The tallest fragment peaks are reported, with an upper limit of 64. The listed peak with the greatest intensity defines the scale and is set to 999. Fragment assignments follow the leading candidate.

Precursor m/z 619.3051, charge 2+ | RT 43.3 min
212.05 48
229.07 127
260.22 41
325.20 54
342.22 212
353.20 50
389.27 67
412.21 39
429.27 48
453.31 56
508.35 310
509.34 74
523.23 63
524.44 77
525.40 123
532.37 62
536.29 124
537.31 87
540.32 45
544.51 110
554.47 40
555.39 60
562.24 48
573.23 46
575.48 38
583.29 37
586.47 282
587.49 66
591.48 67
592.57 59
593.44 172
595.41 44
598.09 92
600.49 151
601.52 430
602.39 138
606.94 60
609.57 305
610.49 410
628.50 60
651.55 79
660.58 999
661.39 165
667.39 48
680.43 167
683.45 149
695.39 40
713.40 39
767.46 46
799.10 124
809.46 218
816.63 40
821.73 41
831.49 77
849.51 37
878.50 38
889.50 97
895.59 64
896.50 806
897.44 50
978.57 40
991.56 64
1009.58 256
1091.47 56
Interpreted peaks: 260.22 is y2 | 389.27 is y3 | 536.29 is y4 | 593.44 is y5 | 680.43 is y6 | 809.46 is y7 | 896.50 is y8 | 1009.58 is y9 | 229.07 is b2 | 342.22 is b3 | 429.27 is b4 | 849.51 is b8 | 978.57 is b9 | 1091.47 is b10 | 878.50 is y8-H2O | 991.56 is y9-H2O | 212.05 is b2-NH3 | 325.20 is b3-NH3 | 412.21 is b4-NH3 | 540.32 is b5-H2O | 831.49 is b8-H2O | 610.49 is parent-H2O++ | 897.44 is y8 isotope
Proposed peptide: NNLSESGFEIK
Certainty: secure, 99%
Molecular formula: C53H84N14O20
Theoretical neutral mass: 1236.5986 Da
Cleavages seen: 9 of 10
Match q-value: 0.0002
Source protein: 3-dehydroquinate synthase (aroB, Q187E4)
Position in protein: 57-67
Organism: Clostridioides difficile
Neutral mass: 1236.596 Da
Stretches of unproven order: none

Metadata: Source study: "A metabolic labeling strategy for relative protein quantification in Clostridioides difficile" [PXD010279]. Taxonomy: Clostridioides difficile 630. The study establishes 15N metabolic labeling for relative protein quantification in Clostridioides difficile 630Δerm. Cytosolic proteomes of cells grown in complex medium (BHI) and two minimal media (CDMM, CDCM), harvested in late exponential and early stationary phase in biological triplicates, were spiked with a 15N-labelled heavy standard and compared with label-free quantification (NSAF, LFQ). The sample: strain: 630Δerm; material: cells; extract: cytosolic protein fraction; medium: brain heart infusion (BHI) complex medium; time: late exponential phase; internal standard: 15N-labelled cells grown on 15N-CDCM. The enzyme used for digestion was trypsin. Acquisition: CID on LTQ Orbitrap Velos. MS2 resolution: low (0.5 m/z tolerance).